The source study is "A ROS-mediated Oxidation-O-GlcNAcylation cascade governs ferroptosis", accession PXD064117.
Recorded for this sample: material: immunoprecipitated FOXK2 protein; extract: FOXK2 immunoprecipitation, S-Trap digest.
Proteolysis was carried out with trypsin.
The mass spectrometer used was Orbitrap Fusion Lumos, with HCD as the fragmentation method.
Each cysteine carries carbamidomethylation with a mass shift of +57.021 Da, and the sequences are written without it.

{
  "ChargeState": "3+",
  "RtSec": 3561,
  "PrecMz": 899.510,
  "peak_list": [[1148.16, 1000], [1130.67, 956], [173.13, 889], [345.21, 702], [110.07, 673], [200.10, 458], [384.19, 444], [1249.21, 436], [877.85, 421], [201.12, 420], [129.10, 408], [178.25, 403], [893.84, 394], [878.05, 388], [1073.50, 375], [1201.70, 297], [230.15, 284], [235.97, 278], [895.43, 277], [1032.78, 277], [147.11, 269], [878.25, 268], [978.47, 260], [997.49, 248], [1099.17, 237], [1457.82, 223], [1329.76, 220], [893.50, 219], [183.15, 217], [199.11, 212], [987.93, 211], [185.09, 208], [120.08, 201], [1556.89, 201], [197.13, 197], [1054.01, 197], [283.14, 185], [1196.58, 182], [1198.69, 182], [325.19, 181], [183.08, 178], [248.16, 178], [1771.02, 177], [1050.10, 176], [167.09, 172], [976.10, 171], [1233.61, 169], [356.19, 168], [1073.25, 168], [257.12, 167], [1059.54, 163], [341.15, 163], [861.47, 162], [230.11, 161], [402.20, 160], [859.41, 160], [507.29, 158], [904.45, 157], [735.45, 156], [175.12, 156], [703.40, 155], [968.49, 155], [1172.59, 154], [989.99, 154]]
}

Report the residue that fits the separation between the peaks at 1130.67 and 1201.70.
Gap: 71.03 | Match: alanine (A) | Residue mass: 71.04

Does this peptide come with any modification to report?
Nope.

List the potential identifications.
AQTTPVQTVTIVQQAPLGQHQLPIK, near certain

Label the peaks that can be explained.
immonium H = 110.07, y1-H2O = 129.10, y1 = 147.11, b2-NH3 = 183.08, b2 = 200.10, b3-H2O = 283.14, internal PVQ = 325.19, internal VQQ = 356.19, b4-H2O = 384.19, b4 = 402.20, y6 = 735.45, prec-H2O 3+ = 893.50, prec-NH3 3+ = 893.84, y19 2+ = 1050.10, y10 = 1130.67, y21 2+ = 1148.16, y22 2+ = 1198.69, y11 = 1201.70, y23 2+ = 1249.21, y12 = 1329.76, y13 = 1457.82, y14 = 1556.89, y16 = 1771.02